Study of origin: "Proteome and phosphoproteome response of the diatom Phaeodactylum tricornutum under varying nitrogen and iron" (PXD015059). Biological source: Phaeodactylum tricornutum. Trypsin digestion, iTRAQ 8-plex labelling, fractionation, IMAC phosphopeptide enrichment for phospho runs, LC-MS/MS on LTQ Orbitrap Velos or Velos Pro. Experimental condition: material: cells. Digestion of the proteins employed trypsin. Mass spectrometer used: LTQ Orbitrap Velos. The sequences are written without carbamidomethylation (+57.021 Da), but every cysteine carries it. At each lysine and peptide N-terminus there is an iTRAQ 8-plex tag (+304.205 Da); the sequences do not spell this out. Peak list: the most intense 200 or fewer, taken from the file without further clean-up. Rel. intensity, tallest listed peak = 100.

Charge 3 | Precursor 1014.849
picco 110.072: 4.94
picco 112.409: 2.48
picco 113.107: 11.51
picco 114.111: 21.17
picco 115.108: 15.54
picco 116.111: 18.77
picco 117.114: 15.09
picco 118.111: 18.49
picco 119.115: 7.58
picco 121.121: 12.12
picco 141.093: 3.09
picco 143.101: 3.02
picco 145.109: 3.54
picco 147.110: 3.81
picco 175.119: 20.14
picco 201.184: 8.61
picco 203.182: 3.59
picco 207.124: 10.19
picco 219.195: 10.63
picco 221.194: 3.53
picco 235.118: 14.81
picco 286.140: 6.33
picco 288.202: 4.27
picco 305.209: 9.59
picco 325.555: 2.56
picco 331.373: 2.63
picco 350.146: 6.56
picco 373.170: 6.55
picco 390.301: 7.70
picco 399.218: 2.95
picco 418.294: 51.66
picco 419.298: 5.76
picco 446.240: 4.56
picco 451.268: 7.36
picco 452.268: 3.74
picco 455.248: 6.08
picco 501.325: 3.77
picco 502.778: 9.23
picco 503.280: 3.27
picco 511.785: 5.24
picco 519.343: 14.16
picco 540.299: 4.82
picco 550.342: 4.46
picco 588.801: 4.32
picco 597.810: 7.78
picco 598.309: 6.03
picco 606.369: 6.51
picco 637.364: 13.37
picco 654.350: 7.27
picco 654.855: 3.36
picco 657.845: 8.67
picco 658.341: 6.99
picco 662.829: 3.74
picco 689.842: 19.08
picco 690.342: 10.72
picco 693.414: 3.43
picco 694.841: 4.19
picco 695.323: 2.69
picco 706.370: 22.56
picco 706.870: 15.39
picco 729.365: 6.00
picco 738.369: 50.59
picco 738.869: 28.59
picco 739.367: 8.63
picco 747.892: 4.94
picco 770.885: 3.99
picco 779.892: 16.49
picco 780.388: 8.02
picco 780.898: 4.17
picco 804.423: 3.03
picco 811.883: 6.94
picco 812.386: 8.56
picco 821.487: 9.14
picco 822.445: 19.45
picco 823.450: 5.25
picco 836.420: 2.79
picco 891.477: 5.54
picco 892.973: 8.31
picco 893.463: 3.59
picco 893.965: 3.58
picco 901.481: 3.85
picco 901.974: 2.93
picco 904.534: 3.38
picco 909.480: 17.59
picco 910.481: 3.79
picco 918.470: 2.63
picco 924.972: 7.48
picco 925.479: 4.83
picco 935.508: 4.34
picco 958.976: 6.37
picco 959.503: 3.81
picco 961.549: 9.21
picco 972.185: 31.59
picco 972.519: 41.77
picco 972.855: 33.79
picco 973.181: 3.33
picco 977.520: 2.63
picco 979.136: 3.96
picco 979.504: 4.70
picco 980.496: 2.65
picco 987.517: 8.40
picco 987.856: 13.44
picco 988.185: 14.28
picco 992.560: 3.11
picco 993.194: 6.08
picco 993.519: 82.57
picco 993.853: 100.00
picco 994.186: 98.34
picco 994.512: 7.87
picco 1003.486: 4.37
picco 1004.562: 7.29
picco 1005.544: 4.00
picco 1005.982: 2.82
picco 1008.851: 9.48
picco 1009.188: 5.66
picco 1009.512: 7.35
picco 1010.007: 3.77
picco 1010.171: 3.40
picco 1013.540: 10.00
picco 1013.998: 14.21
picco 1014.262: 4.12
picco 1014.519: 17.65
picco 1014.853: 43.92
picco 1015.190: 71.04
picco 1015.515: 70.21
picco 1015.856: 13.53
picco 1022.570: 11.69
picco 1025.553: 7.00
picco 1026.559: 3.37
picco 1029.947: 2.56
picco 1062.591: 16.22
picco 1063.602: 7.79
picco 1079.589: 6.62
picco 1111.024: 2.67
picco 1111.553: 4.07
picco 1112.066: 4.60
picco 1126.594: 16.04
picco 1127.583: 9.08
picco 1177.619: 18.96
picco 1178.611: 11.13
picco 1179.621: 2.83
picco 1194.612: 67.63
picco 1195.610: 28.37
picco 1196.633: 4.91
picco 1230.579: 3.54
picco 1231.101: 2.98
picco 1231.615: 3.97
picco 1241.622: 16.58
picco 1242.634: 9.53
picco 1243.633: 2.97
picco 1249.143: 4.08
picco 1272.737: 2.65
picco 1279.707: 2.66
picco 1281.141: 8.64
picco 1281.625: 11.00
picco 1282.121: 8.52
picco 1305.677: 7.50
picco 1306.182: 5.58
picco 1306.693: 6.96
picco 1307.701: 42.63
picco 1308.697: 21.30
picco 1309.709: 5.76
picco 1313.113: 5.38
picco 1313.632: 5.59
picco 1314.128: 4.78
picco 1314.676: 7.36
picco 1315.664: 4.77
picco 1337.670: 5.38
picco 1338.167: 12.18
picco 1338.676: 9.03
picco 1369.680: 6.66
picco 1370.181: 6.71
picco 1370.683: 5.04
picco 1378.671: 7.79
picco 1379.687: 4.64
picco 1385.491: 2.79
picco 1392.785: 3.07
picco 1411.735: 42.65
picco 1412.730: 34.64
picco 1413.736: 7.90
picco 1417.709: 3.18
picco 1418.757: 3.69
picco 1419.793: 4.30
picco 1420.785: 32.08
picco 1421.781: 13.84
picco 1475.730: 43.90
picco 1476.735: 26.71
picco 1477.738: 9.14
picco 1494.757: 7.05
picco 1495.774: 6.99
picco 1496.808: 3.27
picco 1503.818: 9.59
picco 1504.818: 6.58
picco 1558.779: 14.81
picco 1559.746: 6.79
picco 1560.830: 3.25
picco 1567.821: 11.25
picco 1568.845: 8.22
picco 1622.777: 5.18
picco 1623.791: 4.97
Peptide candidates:
* LTSSESLGDLIM[Oxidation]PHDTGM[Oxidation]ALSVYLR - 99%
Mods: oxidation on M12 and oxidation on M18
Molecular formula: C124[13C]7H216N33[15N]O44S2
Calculated mass: 3041.5356 Da
Measured neutral mass: 3041.525 Da
Interpreted peaks: 175.119: y1, 288.202: y2, 451.268: y3, 550.342: y4, 637.364: y5, 821.487: y7, 1025.553: y9, 1126.594: y10, 1241.622: y11, 1378.671: y12, 689.842: y12²⁺, 1475.730: y13, 738.369: y13²⁺, 1622.777: y14, 811.883: y14²⁺, 924.972: y16²⁺, 1313.113: y24²⁺, 418.294: b1, 519.343: b2, 606.369: b3, 693.414: b4, 822.445: b5, 909.480: b6, 1022.570: b7, 1079.589: b8, 1194.612: b9, 1307.701: b10, 1420.785: b11, 1567.821: b12, 901.481: b14²⁺, 958.976: b15²⁺, 1111.553: b18²⁺, 961.549: y9-CH4SO, 1062.591: y10-CH4SO, 1177.619: y11-CH4SO, 1314.676: y12-CH4SO, 657.845: y12-CH4SO²⁺, 1411.735: y13-CH4SO, 706.370: y13-CH4SO²⁺, 729.365: y13-H2O²⁺, 779.892: y14-CH4SO²⁺, 892.973: y16-CH4SO²⁺, 501.325: b2-H2O, 891.477: b6-H2O, 1004.562: b7-H2O, 1503.818: b12-CH4SO, 390.301: a1, 1279.707: a10, 1392.785: a11, 993.519: p-CH4SO³⁺, 1008.851: p-H2O³⁺, 1014.853: p³⁺, 207.124: int PH-CO, 235.118: int PH, 286.140: int LGD, 350.146: int PHD, 373.170: int SLGD, 110.072: Imm-H, 113.107: tag reporter, 114.111: tag reporter, 115.108: tag reporter, 116.111: tag reporter, 117.114: tag reporter, 118.111: tag reporter, 119.115: tag reporter, 121.121: tag reporter, 419.298: b1+i, 452.268: y3+i, 658.341: y12-CH4SO²⁺+i, 690.342: y12²⁺+i, 706.870: y13-CH4SO²⁺+i, 738.869: y13²⁺+i, 739.367: y13²⁺+2i, 780.388: y14-CH4SO²⁺+i, 812.386: y14²⁺+i, 823.450: b5+i, 910.481: b6+i, 925.479: y16²⁺+i, 993.853: p-CH4SO³⁺+i, 994.186: p-CH4SO³⁺+2i, 994.512: p-CH4SO³⁺+3i, 1009.188: p-H2O³⁺+i, 1015.190: p³⁺+i, 1026.559: y9+i, 1063.602: y10-CH4SO+i, 1195.610: b9+i, 1242.634: y11+i, 1243.633: y11+2i, 1308.697: b10+i, 1309.709: b10+2i, 1412.730: y13-CH4SO+i, 1413.736: y13-CH4SO+2i, 1421.781: b11+i, 1476.735: y13+i, 1477.738: y13+2i, 1504.818: b12-CH4SO+i, 1623.791: y14+i